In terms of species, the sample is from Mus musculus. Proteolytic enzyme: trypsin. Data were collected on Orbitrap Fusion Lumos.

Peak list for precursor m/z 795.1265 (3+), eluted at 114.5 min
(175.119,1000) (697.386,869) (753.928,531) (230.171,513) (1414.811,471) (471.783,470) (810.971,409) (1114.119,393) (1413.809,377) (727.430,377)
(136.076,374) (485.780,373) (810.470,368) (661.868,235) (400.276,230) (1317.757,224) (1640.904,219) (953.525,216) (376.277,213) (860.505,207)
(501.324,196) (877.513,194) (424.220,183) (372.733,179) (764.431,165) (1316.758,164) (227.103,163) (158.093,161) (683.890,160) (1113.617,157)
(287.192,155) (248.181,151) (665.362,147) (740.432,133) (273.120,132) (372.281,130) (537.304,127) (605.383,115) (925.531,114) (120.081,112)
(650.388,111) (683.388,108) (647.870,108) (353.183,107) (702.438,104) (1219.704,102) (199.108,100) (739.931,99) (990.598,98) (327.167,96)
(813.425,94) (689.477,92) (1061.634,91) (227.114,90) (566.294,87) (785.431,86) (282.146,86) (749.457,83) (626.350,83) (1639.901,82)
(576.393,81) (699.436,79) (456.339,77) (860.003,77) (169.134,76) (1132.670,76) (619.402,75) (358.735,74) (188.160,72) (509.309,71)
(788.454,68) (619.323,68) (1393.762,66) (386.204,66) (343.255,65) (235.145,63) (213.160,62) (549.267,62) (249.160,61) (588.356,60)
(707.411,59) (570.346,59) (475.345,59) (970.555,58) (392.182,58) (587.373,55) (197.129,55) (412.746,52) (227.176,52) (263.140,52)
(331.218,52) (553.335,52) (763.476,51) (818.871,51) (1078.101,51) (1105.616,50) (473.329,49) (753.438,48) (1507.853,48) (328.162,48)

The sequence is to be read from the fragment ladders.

Converting the precursor at m/z 795.1265 (3+) to neutral mass gives 2382.358 Da.

y fragments, read from the C-terminus, starting with one water and one proton (19.018):
y1 175.119: +156.101 = R
y? 566.294: +391.175 = residues not identified by this step
y? 665.362: +99.068 = V
y? 764.431: +99.069 = V
y? 877.513: +113.082 = L/I
y? 990.598: +113.085 = L/I
y? 1061.634: +71.036 = A
y? 1132.670: +71.036 = A
y? 1219.704: +87.034 = S
y? 1316.758: +97.054 = P
y? 1413.809: +97.051 = P
y? 1639.901: +226.092 = a gap consistent with E + P
From the final y ion to the full peptide (MH+): 743.46 = residues not identified by this step

b ladder from the N-terminus, baseline proton = 1.007:
b1 287.192: +286.185 = G with the terminal +229.16
b2 400.276: +113.084 = L/I
b3 501.324: +101.048 = T
b4 588.356: +87.032 = S
b? 970.555: +382.199 = residues not identified by this step
b? 1393.762: +423.207 = residues not identified by this step

The complement of y 1639.901 lies 156.12 from b 588.356: R

From these steps alone: (+229.16)-GLTSR(226.092 Da)PPSAALLVV(391.175 Da)R. L stands for leucine or isoleucine, which have the same mass.

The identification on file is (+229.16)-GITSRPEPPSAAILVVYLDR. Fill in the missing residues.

226.092 Da is PE, whose residues add up to 226.095.
391.175 Da is YLD, whose residues add up to 391.174.
Peptide mass: 2382.347 Da (calculated).

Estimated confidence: high
Matched peaks: 136.076 -> Y immonium | 158.093 -> y1-NH3 | 175.119 -> y1 | 199.108 -> int(PE-CO) | 213.160 -> int(LV) | 227.103 -> int(PE) | 227.176 -> int(IL) | 230.171 -> intact tag | 235.145 -> int(VY-CO) | 263.140 -> int(VY) | 273.120 -> y2-NH3 | 282.146 -> int(PPS) | 287.192 -> b1 | 327.167 -> int(PSAA) | 353.183 -> int(PPSA) | 372.281 -> a2 | 372.733 -> b5²⁺ | 386.204 -> y3-NH3 | 392.182 -> int(YLD) | 400.276 -> b2 | 412.746 -> b6-NH3²⁺ | 424.220 -> int(PPSAA) | 473.329 -> a3 | 485.780 -> b7²⁺ | 501.324 -> b3 | 537.304 -> int(PPSAAI) | 549.267 -> y4-NH3 | 553.335 -> int(PSAAIL) | 566.294 -> y4 | 570.346 -> b4-H2O | 588.356 -> b4 | 626.350 -> b10²⁺ | 661.868 -> b11²⁺ | 665.362 -> y5 | 697.386 -> b12²⁺ | 707.411 -> y13²⁺ | 727.430 -> b5-NH3 | 753.928 -> b13²⁺ | 764.431 -> y6 | 810.470 -> b14²⁺ | 810.971 -> b14²⁺ M+1 | 860.003 -> b15²⁺ | 877.513 -> y7 | 953.525 -> b7-NH3 | 970.555 -> b7 | 990.598 -> y8 | 1061.634 -> y9 | 1132.670 -> y10 | 1219.704 -> y11 | 1316.758 -> y12 | 1317.757 -> y12 M+1 | 1393.762 -> b12 | 1413.809 -> y13 | 1414.811 -> y13 M+1 | 1639.901 -> y15